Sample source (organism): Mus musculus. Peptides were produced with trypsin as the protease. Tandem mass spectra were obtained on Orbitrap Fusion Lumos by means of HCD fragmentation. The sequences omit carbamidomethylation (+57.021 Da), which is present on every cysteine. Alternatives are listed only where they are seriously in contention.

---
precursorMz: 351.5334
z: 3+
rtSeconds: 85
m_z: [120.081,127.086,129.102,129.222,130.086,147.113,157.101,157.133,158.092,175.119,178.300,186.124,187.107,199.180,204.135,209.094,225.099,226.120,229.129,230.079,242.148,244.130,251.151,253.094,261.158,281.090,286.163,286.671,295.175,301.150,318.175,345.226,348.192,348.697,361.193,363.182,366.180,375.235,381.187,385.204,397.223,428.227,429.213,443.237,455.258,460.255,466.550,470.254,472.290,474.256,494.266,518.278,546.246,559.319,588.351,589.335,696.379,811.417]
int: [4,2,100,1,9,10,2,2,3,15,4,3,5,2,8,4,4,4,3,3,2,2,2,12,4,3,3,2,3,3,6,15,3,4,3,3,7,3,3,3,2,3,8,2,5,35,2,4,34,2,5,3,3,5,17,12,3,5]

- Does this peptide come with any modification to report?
  No reportable modification.

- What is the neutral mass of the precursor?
  1051.578 Da, calculated as (m/z − 1.00728) × 3.

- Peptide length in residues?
  The peptide has 9 residues.

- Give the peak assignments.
  y1 147.113
y2 204.135
y3 318.175
y5 559.319
y6 696.379
y6 2+ 348.697
y7 811.417
y8 2+ 470.254
b4 494.266
y1-H2O 129.102
y1-NH3 130.086
y2-H2O 186.124
y2-NH3 187.107
y3-NH3 301.150
y4-H2O 428.227
y4-NH3 429.213
b5-H2O 589.335
b5-H2O 2+ 295.175
int. DHL 366.180
int. KDH 381.187

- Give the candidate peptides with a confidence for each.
  IKDHLQNGK
Confidence: 0.99